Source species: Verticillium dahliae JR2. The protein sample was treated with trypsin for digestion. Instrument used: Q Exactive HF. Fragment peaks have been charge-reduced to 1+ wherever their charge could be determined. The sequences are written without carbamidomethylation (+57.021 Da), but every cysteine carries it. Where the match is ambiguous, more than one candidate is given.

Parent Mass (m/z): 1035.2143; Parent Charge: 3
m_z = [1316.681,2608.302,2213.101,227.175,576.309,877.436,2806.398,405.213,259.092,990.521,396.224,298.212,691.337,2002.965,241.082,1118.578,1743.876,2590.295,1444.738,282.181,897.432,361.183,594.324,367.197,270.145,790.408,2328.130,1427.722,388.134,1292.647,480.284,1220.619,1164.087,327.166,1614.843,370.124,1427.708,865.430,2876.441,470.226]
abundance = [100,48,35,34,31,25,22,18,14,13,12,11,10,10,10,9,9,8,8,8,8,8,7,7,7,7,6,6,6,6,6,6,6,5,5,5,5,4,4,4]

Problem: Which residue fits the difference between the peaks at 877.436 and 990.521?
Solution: Delta = 113.085; match: leucine or isoleucine (L/I) (residue mass 113.084).

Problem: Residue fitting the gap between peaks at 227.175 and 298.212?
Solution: The interval measures 71.037 and matches alanine (A), residue mass 71.037.

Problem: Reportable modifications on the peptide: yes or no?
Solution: No reportable modification.

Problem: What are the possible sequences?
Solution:
  ILAPTPAINPLGSDEGLQPTQLSVDSKGER - 99%

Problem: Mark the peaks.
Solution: 227.175 b2, 270.145 internal-APT, 282.181 internal-LAP, 298.212 b3, 327.166 internal-QPT, 361.183 y3, 367.197 internal-APTP, 396.224 internal-PAIN, 470.226 internal-PLGSD, 480.284 internal-PTPAI, 576.309 y5, 594.324 internal-PTPAIN, 691.337 y6, 790.408 y7, 877.436 y8, 990.521 y9, 1118.578 y10, 1220.619 y23++, 1316.681 y12, 1427.708 y13-NH3, 1444.738 y13, 1614.843 y15, 1743.876 y16, 2002.965 y19, 2213.101 y21, 2590.295 y25-H2O, 2608.302 y25, 2806.398 y27

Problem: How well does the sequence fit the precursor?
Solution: The calculated m/z comes out at 1035.2138, for an error of +0.4 ppm.

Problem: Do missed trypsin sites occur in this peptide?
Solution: Uncut after K27; total 1.

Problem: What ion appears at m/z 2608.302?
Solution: The signal at m/z 2608.302 is annotated y25: the last 25 residues (PAINPLGSDEGLQPTQLSVDSKGER), charge 1+.

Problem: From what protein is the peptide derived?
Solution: Anaphase-promoting complex subunit 4 WD40 domain-containing protein (BJF96_g1531, A0AA44WPJ1), residues 8 to 37 (other genes whose proteins hold it: 1).